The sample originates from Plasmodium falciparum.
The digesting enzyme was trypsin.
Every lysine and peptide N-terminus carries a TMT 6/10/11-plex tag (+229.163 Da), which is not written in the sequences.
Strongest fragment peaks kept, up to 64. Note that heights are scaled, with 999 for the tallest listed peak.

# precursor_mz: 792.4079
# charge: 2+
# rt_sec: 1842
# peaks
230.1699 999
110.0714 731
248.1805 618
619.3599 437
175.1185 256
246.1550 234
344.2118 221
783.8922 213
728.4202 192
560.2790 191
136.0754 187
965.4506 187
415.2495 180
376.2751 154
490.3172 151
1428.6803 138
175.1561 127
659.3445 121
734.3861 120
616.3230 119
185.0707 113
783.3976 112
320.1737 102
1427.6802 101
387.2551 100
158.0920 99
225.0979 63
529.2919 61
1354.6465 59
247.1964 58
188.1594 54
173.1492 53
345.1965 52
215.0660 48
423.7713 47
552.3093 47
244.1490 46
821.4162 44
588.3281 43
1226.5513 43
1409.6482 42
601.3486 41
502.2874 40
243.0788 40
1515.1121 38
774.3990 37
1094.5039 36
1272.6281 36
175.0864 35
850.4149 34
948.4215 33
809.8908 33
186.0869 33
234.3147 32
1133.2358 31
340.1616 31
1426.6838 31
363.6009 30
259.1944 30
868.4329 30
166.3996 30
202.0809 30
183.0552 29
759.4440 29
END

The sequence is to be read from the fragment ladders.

The neutral mass calculated from the precursor m/z 792.4079 and charge 2+ is 1582.801 Da.

y fragments, read from the C-terminus, starting with one water and one proton (19.018):
y1 376.2751: +357.2573 = K(+229.16)
y2 490.3172: +114.0421 = N
y3 619.3599: +129.0427 = E
y4 734.3861: +115.0262 = possibly D
y5 821.4162: +87.0301 = S
From the final y ion to the whole peptide (MH+): 762.39 = a gap, not read here

Start at 1.007 (a proton) and follow the b series from the N-terminus:
b1 344.2118: +343.2045 = N with the terminal +229.16
b2 415.2495: +71.0377 = A
b3 529.2919: +114.0424 = N
b4 616.3230: +87.0311 = S
b ion 965.4506: +349.1276 = possibly W + Y
Remaining mass between the last b ion and MH+ - H2O: 600.35 = a gap, not read here

b 616.3230 plus y 821.4162 differs from the neutral mass plus two protons by 147.08 = F

These singly charged ions give only part of the sequence: NANSFS<gap 115.0262>ENK.

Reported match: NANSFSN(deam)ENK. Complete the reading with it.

N(deam) weighs 115.027, for the gap of 115.0262.
Total: 1582.799 Da calculated, 1582.801 Da from the precursor.

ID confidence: 0.99
Interpreted peaks: 376.2751: y1 | 490.3172: y2 | 619.3599: y3 | 734.3861: y4 | 821.4162: y5 | 344.2118: b1 | 415.2495: b2 | 529.2919: b3 | 616.3230: b4 | 965.4506: b7 | 601.3486: y3-H2O | 948.4215: b7-NH3 | 387.2551: a2 | 588.3281: a4 | 783.3976: precursor-H2O++ | 783.8922: precursor-NH3++ | 230.1699: intact tag